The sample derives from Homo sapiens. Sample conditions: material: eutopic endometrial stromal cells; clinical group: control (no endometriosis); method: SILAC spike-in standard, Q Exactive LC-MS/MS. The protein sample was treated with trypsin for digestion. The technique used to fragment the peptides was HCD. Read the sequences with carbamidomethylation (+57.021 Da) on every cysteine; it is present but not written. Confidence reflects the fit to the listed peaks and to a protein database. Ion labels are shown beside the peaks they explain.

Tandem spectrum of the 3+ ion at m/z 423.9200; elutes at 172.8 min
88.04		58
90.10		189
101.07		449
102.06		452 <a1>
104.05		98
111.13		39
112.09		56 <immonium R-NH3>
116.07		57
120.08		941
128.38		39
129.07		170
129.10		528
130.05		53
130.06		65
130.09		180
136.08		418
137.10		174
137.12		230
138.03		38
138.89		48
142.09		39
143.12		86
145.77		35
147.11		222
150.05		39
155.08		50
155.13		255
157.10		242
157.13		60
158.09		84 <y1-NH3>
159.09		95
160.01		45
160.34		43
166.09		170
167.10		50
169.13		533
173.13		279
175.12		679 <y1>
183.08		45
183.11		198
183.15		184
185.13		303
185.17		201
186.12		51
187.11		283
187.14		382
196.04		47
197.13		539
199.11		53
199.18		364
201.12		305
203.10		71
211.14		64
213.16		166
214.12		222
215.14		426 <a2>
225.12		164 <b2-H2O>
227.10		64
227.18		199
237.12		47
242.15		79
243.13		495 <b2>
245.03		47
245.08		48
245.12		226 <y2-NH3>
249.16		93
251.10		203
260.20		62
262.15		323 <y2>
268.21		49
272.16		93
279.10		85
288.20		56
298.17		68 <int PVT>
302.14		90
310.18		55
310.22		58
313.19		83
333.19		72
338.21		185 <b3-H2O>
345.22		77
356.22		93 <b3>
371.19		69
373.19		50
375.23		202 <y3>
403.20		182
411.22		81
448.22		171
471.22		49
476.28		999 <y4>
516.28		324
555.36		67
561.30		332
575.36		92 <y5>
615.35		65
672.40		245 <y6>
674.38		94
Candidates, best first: {"ELLLQ(+0.98)PVTISR": "85%", "ELLLQPVTISR picked at isotope +1": "15%"}
Calculated mass: 1268.7340 Da
Cleavages seen: 8 of 10
Precursor neutral mass: 1268.738 Da
Residues whose order the peaks leave open: E1-L2, L4-Q5